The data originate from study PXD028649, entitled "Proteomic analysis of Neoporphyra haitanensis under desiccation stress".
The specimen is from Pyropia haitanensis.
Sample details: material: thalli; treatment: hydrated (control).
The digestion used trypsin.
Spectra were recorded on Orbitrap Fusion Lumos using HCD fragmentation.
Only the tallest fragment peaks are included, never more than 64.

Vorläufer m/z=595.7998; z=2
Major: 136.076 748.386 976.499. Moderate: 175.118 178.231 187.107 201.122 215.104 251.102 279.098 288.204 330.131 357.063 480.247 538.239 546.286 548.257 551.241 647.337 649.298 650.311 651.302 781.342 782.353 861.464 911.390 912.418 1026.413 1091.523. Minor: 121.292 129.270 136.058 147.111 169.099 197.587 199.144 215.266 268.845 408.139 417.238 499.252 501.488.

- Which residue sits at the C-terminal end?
  R (arginine).

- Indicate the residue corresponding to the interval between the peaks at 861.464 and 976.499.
  Difference 115.035, in line with aspartate (D) (residue mass 115.027).

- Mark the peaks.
  175.118: y1
288.204: y2
417.238: y3
546.286: y4
647.337: y5
748.386: y6
861.464: y7
976.499: y8
1091.523: y9
215.104: b2
330.131: b3
480.247: y8-NH3²⁺
187.107: a2

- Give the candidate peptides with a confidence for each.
  VDDLTTEELR (confidence 99%)

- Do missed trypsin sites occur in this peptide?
  Missed cleavages: none.

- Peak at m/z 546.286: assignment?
  At m/z 546.286 the ion is y4, which denotes the last 4 residues (EELR), charge 1+.

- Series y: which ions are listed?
  y1, y2, y3, y4, y5, y6, y7, y8 and y9.

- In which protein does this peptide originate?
  Uncharacterized protein (I4F81_009400, A0ACC3C9Y0, Pyropia yezoensis), residues 9 to 18.